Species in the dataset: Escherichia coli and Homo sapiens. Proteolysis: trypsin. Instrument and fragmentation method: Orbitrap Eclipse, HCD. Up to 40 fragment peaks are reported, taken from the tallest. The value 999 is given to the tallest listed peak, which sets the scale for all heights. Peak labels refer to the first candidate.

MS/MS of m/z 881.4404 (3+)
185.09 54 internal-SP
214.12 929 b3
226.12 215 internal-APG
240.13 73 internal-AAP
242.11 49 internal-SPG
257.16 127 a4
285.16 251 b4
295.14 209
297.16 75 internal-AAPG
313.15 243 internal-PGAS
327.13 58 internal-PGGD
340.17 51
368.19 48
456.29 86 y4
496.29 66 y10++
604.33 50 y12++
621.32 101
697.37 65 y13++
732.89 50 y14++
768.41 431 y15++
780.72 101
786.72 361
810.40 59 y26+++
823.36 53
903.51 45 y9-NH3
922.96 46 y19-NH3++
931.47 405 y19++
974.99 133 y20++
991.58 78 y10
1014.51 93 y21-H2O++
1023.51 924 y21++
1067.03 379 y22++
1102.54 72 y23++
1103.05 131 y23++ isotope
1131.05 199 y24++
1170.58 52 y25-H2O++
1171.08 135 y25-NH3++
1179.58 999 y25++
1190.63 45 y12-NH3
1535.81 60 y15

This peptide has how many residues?
A total of 29 residues.

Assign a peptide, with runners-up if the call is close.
{"AAAAPGASPSPGGDAAWSEAGPGPRPLAR": "confident, 99%"}